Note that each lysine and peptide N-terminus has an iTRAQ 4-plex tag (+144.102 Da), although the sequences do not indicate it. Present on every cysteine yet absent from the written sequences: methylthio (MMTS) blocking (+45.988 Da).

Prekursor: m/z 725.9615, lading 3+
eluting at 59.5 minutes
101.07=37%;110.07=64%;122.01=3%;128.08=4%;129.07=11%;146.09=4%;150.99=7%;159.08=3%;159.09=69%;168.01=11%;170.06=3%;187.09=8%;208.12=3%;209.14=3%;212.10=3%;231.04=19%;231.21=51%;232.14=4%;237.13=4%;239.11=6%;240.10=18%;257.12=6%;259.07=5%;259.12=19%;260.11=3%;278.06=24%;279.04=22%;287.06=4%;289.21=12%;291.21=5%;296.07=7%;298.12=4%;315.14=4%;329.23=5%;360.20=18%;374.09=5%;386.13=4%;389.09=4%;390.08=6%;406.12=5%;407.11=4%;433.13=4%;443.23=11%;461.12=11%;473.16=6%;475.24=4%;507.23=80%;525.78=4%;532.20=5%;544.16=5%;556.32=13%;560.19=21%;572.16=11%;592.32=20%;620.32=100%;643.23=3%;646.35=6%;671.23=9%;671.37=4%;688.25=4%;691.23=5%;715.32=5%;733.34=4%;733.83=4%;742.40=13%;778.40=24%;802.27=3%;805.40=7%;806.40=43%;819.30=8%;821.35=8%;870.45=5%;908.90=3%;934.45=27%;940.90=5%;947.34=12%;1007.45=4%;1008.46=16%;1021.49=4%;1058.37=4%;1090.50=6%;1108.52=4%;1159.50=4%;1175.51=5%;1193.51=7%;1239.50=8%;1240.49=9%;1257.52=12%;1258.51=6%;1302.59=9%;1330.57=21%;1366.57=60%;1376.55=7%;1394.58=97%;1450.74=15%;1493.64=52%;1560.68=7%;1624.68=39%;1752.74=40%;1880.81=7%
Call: SQM(+15.99)LWQSSCHVMQQQC
Match probability: 0.99
PTMs: oxidation on M3
Formula: C84[13C]3H138N25[15N]O27S6
Theoretical neutral mass: 2174.8620 Da
Precursor error: +0.3 ppm
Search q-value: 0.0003
Precursor neutral mass: 2174.863 Da
Stretches of unproven order: none
Annotated peaks: 620.32 (b4), 1394.58 (b10), 507.23 (b3), 159.09 (imm(W)), 110.07 (imm(H)), 1366.57 (a10), 1493.64 (b11), 806.40 (b5), 1752.74 (b13), 1624.68 (b12), 101.07 (imm(Q)), 934.45 (b6), 778.40 (a5), 278.06 (y2-18), 279.04 (y2-17), 1330.57 (b10-64), 592.32 (a4), 360.20 (b2), 556.32 (b4-64), 742.40 (b5-64), 1257.52 (b9), 461.12 (internal SSCH), 443.23 (b3-64), 168.01 (y1), 1240.49 (b9-17), 1239.50 (b9-18), 296.07 (y2), 1560.68 (b12-64), 1880.81 (b14), 1376.55 (b10-18), 1193.51 (b9-64), 473.16 (internal SCHV), 1090.50 (b8-18), 257.12 (internal QQ), 870.45 (b6-64), 374.09 (internal SCH), 259.07 (internal CH-28), 940.90 (b14(2+)), 406.12 (y3-18), 287.06 (internal CH), 237.13 (internal HV), 232.14 (b1), 1021.49 (b7), 386.13 (internal CHV), 315.14 (internal WQ), 1108.52 (b8), 407.11 (y3-17), 260.11 (internal MQ), 209.14 (internal HV-28)

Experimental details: The study's record names Triticum aestivum and Triticum turgidum subsp. durum. The sample: material: wholemeal flour (grain); extract: total extractable protein (50% 1-propanol, Tris-HCl, DTT), tryptic peptides; itraq mix: control cultivar (114, 116) and ATI-silenced line (115, 117). Cleaved with trypsin. Instrument for these spectra: Q Exactive HF.